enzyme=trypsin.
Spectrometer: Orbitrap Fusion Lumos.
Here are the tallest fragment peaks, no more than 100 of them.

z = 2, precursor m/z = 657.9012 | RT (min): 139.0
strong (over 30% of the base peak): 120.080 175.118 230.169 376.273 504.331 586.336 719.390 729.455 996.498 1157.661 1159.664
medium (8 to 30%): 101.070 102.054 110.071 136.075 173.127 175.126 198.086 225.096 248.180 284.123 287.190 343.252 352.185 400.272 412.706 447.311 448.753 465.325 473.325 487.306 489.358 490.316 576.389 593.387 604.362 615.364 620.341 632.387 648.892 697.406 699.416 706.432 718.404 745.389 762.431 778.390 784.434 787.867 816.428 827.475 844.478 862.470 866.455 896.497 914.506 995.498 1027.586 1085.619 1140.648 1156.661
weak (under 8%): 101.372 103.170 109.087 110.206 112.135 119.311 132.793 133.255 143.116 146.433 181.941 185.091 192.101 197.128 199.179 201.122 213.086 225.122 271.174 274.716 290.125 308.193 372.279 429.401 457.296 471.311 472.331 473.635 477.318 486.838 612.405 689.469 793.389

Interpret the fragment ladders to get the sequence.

The precursor ion at m/z 657.9012 carries charge 2+, so its neutral mass is 1313.788 Da.

y ions: C-terminus first, starting mass water plus a proton (19.018):
y1 175.118: +156.100 = R
y? 729.455: +554.337 = a gap (residues unknown)
y? 844.478: +115.023 = D
Going from the last y ion to the whole peptide (MH+): 470.32 = maybe L/I + Q, after taking off the terminal +229.16; order not shown

b series (read from the N-terminus; start 1.007, a proton):
b1 287.190: +286.183 = G with the terminal +229.16
b2 400.272: +113.082 = L/I
b3 471.311: +71.039 = A
b4 586.336: +115.025 = D
b5 699.416: +113.080 = L/I
b6 827.475: +128.059 = Q
b7 914.506: +87.031 = S
b8 1027.586: +113.080 = L/I
What remains between the final b ion and the whole peptide (MH+, less water)? 269.20 = maybe L/I + R; order not shown

b 1027.586 plus y 175.118 differs from the neutral mass plus two protons by 113.10 = L/I

matched_peptide = [+229.1629]-GLADIQSLLR; calculated_mass = 1313.787 Da. Caveat: nothing in these steps tells L from I.

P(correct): 99%
Interpreted peaks: 101.070 -> imm(Q) | 175.118 -> y1 | 230.169 -> intact tag | 271.174 -> y2-17 | 287.190 -> b1 | 372.279 -> a2 | 400.272 -> b2 | 471.311 -> b3 | 586.336 -> b4 | 648.892 -> precursor-18^2 | 699.416 -> b5 | 729.455 -> y6 | 827.475 -> b6 | 844.478 -> y7 | 896.497 -> b7-18 | 914.506 -> b7 | 1027.586 -> b8